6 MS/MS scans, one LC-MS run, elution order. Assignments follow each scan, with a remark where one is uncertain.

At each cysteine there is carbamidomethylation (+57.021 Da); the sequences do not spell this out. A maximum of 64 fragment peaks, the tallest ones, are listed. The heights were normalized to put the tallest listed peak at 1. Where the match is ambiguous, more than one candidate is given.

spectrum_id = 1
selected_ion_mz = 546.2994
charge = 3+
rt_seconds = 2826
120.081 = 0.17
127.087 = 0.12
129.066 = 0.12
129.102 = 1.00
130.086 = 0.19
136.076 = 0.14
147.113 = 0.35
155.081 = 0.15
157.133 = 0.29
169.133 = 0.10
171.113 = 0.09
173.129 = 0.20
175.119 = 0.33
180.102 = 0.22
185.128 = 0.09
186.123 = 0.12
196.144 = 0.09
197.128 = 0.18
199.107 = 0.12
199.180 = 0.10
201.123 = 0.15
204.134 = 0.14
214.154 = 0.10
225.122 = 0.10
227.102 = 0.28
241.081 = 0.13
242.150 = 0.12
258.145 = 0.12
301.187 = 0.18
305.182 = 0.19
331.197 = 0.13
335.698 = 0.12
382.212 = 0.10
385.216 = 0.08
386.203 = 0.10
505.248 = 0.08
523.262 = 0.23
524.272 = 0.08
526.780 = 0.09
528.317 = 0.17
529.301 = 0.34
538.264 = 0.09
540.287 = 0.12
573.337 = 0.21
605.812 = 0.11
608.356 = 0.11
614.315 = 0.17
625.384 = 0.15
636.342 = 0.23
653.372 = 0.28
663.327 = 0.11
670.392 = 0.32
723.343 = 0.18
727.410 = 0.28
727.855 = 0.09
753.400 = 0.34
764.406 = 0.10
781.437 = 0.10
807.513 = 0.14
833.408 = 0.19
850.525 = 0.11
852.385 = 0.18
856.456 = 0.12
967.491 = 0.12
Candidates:
- QGRPTLQEGPGLQQK, probability 0.99
Modified residues: none; Precursor error: +4.3 ppm; Share of listed intensity explained: 38%; Cleavages seen: 7 of 14; Protein: TBC1 domain family member 22A (TBC1D22A, Q8WUA7); Organism: Homo sapiens; Order not fixed by the main ion series: Q1-T5, G11-Q14
Fragment assignments:
129.102 y1-H2O+
130.086 y1-NH3+
147.113 y1+
258.145 y2-NH3+
335.698 y6++
382.212 b7-H2O++
386.203 y3-NH3+
523.262 b5-NH3+
524.272 b10-NH3++
540.287 b5+
573.337 y5+
636.342 b6-NH3+
653.372 b6+
670.392 y6+
727.410 y7+
764.406 b7-NH3+
781.437 b7+
856.456 y8+
967.491 b9+

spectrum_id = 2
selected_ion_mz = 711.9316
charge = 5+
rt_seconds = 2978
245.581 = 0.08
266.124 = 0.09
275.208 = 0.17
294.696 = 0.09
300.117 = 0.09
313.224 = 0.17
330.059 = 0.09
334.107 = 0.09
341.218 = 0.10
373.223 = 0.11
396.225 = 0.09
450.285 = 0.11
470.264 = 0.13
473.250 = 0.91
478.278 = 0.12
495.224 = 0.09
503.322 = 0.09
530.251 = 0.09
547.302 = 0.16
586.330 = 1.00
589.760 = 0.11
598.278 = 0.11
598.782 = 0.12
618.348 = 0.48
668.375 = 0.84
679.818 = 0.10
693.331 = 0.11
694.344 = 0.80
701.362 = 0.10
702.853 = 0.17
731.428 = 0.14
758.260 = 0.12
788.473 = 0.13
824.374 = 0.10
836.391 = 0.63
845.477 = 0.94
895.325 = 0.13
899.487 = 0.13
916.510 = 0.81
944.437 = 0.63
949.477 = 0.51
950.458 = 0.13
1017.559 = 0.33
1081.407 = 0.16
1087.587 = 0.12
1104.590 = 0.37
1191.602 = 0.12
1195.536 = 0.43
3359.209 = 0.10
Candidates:
- EQHQHSDLDSNQTHSSGTVTSSSSTANIDDLKK isolated at M+1, probability 0.90
Modified residues: none; Share of listed intensity explained: 31%; Cleavages seen: 9 of 32; Protein: Cytoskeleton-associated protein 5 (CKAP5, Q14008); Organism: Homo sapiens; Order not fixed by the main ion series: E1-H14, S15-S23, D30-L31
Fragment assignments:
275.208 y2+
503.322 y4+
618.348 y5+
731.428 y6+
845.477 y7+
899.487 y8-NH3+
916.510 y8+
949.477 y19++
1017.559 y9+
1104.590 y10+

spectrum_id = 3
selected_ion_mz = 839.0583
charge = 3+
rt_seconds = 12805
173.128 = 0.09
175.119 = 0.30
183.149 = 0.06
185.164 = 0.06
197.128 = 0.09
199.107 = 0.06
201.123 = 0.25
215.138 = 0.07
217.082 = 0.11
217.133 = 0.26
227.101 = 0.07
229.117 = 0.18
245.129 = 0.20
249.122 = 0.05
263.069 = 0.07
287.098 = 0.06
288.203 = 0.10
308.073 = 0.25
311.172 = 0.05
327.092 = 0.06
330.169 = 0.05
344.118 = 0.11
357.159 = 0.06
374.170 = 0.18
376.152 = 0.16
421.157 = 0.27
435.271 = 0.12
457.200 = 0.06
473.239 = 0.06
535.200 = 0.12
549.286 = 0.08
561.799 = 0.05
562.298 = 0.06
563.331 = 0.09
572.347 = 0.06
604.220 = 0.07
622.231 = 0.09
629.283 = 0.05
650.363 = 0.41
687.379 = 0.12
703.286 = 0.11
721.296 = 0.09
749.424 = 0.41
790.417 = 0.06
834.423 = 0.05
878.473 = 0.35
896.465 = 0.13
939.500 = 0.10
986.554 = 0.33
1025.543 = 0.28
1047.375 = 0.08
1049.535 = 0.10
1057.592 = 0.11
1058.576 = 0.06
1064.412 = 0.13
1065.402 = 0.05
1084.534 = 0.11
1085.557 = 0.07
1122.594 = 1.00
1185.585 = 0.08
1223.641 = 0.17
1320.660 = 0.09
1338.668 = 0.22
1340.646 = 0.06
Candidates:
- M[Oxidation]CINSVGNGDIDTPFEVSQFLR, probability 0.99
Modified residues: oxidation on M1; Precursor error: +0.5 ppm; Share of listed intensity explained: 70%; Cleavages seen: 17 of 21; Protein: Translin-associated protein X (TSNAX, Q99598); Organism: Homo sapiens; Order not fixed by the main ion series: M1-C2, G7-D10
Fragment assignments:
175.119 y1+
199.107 TP internal
201.123 DI-CO internal
217.082 DT internal
217.133 PF-CO internal
229.117 DI internal
245.129 PF internal
287.098 NGD internal
288.203 y2+
308.073 b2+
344.118 GNGD internal
357.159 b3-CH4SO+
374.170 PFE internal
421.157 b3+
435.271 y3+
473.239 PFEV internal
535.200 b4+
561.799 y9++
562.298 y9++ 13C
563.331 y4+
604.220 b5-H2O+
622.231 b5+
650.363 y5+
703.286 b6-H2O+
721.296 b6+
749.424 y6+
878.473 y7+
1025.543 y8+
1064.412 b10+
1122.594 y9+
1223.641 y10+
1320.660 y11-H2O+
1338.668 y11+

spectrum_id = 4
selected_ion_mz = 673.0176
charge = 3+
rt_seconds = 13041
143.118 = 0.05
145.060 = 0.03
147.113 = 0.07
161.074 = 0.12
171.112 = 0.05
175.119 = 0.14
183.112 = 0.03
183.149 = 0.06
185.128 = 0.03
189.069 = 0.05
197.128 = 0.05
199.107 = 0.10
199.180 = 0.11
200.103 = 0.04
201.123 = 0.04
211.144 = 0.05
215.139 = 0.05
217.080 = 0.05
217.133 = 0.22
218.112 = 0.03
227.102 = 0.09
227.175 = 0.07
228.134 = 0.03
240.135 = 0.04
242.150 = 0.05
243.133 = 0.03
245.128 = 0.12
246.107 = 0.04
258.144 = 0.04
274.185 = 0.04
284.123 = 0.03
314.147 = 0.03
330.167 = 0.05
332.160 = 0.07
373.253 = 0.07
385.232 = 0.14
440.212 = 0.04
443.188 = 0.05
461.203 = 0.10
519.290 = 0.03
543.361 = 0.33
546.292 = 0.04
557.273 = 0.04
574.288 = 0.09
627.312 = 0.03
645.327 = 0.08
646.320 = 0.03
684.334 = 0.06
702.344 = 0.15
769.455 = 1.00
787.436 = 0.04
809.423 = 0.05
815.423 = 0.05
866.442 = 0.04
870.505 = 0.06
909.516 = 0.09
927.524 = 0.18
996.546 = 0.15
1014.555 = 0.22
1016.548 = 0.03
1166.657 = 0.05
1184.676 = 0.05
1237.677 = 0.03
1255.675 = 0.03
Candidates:
- GMPFSELAGLSGTPEGLVVR, probability 0.99
Modified residues: none; Precursor error: -2.0 ppm; Share of listed intensity explained: 77%; Cleavages seen: 9 of 19; Protein: Superkiller complex protein 2 (SKIC2, Q15477); Organism: Homo sapiens; Order not fixed by the main ion series: G1-M2, P3-L10, P14-E15, G16-L17
Fragment assignments:
143.118 GL-CO internal
145.060 SG internal
161.074 a2+
171.112 GL internal
175.119 y1+
183.112 LS-H2O internal
185.128 LA internal
189.069 b2+
199.107 TP internal
201.123 LS internal
215.139 EL-CO internal
217.080 SE internal
217.133 PF-CO internal
227.102 PE internal
240.135 GLS-H2O internal
242.150 LAG internal
243.133 EL internal
245.128 PF internal
246.107 SGT internal
258.144 GLS internal
274.185 y2+
284.123 PEG internal
314.147 PFS-H2O internal
330.167 SEL internal
332.160 PFS internal
373.253 y3+
385.232 y7++
461.203 PFSE internal
543.361 y5+
574.288 PFSEL internal
645.327 PFSELA internal
769.455 y7+
870.505 y8+
909.516 y9-H2O+
927.524 y9+
996.546 y10-H2O+
1014.555 y10+
1166.657 y12-H2O+
1237.677 y13-H2O+

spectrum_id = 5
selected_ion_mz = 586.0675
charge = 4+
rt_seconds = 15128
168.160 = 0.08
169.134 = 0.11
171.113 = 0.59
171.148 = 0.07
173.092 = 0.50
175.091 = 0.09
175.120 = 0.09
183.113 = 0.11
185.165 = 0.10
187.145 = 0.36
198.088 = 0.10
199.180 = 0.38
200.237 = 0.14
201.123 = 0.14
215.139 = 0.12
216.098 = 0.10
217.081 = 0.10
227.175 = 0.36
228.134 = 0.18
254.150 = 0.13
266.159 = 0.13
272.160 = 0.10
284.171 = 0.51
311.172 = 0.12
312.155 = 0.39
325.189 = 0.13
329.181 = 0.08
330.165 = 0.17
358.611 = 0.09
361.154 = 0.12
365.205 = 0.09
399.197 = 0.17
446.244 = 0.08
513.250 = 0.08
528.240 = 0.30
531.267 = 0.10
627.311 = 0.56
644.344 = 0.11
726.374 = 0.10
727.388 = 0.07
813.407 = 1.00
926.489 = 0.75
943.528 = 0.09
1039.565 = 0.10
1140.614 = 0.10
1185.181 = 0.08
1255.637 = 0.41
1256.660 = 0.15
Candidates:
- AVTAMGILNTIDTLLSVVEDHK isolated at M+1, probability 0.90
Modified residues: none; Share of listed intensity explained: 87%; Cleavages seen: 14 of 21; Protein: Importin-7 (IPO7, O95373); Organism: Homo sapiens; Order not fixed by the main ion series: A1-V2, A4-G6, L8-I11, H21-K22
Fragment assignments:
171.113 b2+
173.092 TA internal
183.113 VT-H2O internal
187.145 TI-CO internal
198.088 NT-H2O internal
199.180 IL-CO internal
201.123 VT internal
215.139 TI internal
216.098 NT internal
217.081 DT internal
227.175 IL internal
228.134 LN internal
254.150 b3-H2O+
266.159 y2-H2O+
272.160 b3+
284.171 y2+
311.172 LNT-H2O internal
312.155 TID-H2O internal
325.189 b4-H2O+
329.181 LNT internal
330.165 TID internal
361.154 TAMG internal
399.197 y3+
513.250 b6-H2O+
528.240 y4+
531.267 b6+
627.311 y5+
644.344 b7+
726.374 y6+
813.407 y7+
926.489 y8+
1039.565 y9+
1140.614 y10+
1255.637 y11+

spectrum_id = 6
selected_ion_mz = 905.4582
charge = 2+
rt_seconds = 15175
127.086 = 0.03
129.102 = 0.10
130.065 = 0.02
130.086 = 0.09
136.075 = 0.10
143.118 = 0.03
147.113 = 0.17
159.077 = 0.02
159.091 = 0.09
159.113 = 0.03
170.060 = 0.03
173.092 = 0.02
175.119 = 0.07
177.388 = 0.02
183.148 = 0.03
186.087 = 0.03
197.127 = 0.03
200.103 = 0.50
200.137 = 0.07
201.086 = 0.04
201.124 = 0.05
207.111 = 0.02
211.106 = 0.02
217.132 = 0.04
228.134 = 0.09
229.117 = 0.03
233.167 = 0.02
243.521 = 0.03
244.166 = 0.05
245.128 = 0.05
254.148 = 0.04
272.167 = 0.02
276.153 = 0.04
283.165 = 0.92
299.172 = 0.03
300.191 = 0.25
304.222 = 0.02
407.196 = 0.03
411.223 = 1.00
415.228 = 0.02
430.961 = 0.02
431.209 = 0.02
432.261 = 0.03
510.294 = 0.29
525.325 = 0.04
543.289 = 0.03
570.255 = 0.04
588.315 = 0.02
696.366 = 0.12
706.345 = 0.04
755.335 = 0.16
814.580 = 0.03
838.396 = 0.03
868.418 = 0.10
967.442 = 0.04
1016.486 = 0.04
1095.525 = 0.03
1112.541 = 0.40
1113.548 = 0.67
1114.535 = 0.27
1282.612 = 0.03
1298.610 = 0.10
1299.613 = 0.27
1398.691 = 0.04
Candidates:
- IVAQ[Deamidated]VWPFLGQYMEK, probability 0.65
- IVAQVWPFLGQ[Deamidated]YMEK, probability 0.15
- IVAQVWPFLGQYMEK isolated at M+1, probability 0.10
Protein: Extended synaptotagmin-1 (ESYT1, Q9BSJ8); Organism: Homo sapiens
Fragment assignments for the first candidate:
129.102 y1-H2O+
130.086 y1-NH3+
136.075 Y immonium
147.113 y1+
159.091 W immonium
276.153 y2+
407.196 y3+
570.255 y4+
755.335 y6+
868.418 y7+
1095.525 y9-NH3+
1112.541 y9+
1298.610 y10+

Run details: Taxonomy: Homo sapiens. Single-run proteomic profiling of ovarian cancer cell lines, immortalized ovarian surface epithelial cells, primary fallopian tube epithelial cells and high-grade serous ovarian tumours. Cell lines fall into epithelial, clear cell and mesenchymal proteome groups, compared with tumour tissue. Conditions of this sample: material: cell line; strain: OVSAHO. The proteins underwent trypsin digestion. Dissociation method: HCD.